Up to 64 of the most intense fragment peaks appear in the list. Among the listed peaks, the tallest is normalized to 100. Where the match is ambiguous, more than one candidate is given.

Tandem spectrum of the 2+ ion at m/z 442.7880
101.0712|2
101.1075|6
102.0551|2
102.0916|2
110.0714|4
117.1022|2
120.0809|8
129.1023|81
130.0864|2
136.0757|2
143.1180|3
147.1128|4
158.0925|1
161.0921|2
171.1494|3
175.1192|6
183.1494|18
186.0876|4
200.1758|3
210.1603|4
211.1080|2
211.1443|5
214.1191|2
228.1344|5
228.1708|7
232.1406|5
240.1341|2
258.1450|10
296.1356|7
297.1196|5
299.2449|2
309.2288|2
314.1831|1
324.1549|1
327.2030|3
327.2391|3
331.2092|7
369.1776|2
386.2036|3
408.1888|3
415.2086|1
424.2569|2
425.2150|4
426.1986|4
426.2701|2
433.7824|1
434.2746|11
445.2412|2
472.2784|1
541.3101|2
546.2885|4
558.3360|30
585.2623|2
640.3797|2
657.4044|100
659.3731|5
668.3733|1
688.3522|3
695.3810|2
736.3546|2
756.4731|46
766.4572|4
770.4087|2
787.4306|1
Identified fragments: 175.1192 y(1) +R, 232.1406 y(2) +G, 331.2092 y(3) +V, 558.3360 y(5) +NL, 657.4044 y(6) +V, 756.4731 y(7) +V, 228.1708 b(2) +KV, 327.2391 b(3) +V, 158.0925 y(1)-NH3, 314.1831 y(3)-NH3, 541.3101 y(5)-NH3, 640.3797 y(6)-NH3, 210.1603 b(2)-H2O, 211.1443 b(2)-NH3, 309.2288 b(3)-H2O, 424.2569 b(4)-NH3, 101.1075 a(1), 200.1758 a(2), 299.2449 a(3), 433.7824 parent-H2O^2, 434.2746 parent-NH3^2, 214.1191 int. VN, 228.1344 int. NL, 327.2030 int. VNL, 426.2701 int. VVNL
Match: KVVNLVGR 0.99
Modified residues: none; Calculated monoisotopic mass: 883.5603 Da; Precursor mass error: +1.3 ppm; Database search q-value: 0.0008; Measured neutral mass: 883.561 Da

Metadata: The study examines protein phosphorylation changes in conditioned seeds of the root parasitic weed branched broomrape during early germination induced by the synthetic strigolactone analog rac-GR24. Conditioned seeds were treated with GR24 or water for 30 min and 6 h, and peptides before and after phosphopeptide enrichment were profiled. Only one run is deposited here. The peptides result from digestion with trypsin. Acquired on Orbitrap Exploris 240 with HCD.